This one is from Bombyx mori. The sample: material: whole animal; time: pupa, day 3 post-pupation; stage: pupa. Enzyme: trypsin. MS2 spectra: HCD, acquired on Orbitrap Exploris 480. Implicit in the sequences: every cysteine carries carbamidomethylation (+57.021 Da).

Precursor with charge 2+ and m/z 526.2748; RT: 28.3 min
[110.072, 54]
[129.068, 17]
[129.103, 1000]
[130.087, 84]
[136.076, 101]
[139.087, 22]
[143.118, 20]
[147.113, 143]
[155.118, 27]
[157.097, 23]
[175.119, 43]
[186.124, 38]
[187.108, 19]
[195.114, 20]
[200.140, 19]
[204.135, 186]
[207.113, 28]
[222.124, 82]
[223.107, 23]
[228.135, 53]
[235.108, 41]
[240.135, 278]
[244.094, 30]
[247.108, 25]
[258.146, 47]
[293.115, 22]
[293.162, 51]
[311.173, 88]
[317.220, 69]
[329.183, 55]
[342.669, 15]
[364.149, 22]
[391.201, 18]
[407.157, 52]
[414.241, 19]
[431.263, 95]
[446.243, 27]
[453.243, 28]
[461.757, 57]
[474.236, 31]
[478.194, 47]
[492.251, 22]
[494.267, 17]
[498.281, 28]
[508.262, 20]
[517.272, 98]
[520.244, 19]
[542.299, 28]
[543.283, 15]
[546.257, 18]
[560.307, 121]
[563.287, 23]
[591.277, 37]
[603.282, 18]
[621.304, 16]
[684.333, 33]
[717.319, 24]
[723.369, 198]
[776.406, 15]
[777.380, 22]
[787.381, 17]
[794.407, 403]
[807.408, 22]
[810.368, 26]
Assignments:
* 147.113 = y1
* 204.135 = y2
* 317.220 = y3
* 431.263 = y4
* 560.307 = y5
* 723.369 = y6
* 794.407 = y7
* 461.757 = y8^2
* 258.146 = b2
* 329.183 = b3
* 492.251 = b4
* 129.103 = y1-18
* 130.087 = y1-17
* 186.124 = y2-18
* 187.108 = y2-17
* 414.241 = y4-17
* 542.299 = y5-18
* 543.283 = y5-17
* 777.380 = y7-17
* 453.243 = y8-17^2
* 240.135 = b2-18
* 311.173 = b3-18
* 474.236 = b4-18
* 603.282 = b5-18
* 717.319 = b6-18
* 517.272 = p-18^2
* 200.140 = int KA
* 207.113 = int AY-28
* 228.135 = int NL
* 235.108 = int AY
* 244.094 = int EN
* 293.115 = int YE
* 364.149 = int AYE
* 407.157 = int YEN
* 478.194 = int AYEN
* 520.244 = int YENL
* 136.076 = imm. Y
Leading candidate: EKAYENLGK
Estimated probability: 0.99
Precursor error: +0.4 ppm; Cleavages seen: 8 of 8; Source protein: protein disulfide-isomerase (A0A8R1WL22); Species: Bombyx mori; Observed mass: 1050.535 Da